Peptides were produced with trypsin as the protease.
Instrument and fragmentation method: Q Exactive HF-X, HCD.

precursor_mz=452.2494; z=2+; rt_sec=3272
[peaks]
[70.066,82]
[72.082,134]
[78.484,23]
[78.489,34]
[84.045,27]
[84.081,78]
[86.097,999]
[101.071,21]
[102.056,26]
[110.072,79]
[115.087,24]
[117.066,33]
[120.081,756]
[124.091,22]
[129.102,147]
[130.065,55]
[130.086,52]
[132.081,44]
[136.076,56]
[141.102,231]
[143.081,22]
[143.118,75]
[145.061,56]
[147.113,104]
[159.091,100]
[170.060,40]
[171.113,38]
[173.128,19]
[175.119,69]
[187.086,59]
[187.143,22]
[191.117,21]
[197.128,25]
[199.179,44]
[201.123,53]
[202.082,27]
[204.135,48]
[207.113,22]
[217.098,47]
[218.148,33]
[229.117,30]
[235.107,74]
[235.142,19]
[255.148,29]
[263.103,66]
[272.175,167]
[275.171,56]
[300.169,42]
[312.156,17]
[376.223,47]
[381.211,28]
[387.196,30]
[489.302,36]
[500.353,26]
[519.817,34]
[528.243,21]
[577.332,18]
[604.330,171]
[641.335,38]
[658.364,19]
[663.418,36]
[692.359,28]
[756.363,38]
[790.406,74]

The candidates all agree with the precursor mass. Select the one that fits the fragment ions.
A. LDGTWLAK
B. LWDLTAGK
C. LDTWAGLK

B

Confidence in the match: confident, 99%
Assignments:
- 84.081: imm. K-NH3
- 86.097: imm. L/I
- 129.102: y1-H2O
- 130.086: y1-NH3
- 147.113: y1
- 159.091: imm. W
- 204.135: y2
- 272.175: a2
- 275.171: y3
- 300.169: b2
- 376.223: y4
- 489.302: y5
- 604.330: y6
- 790.406: y7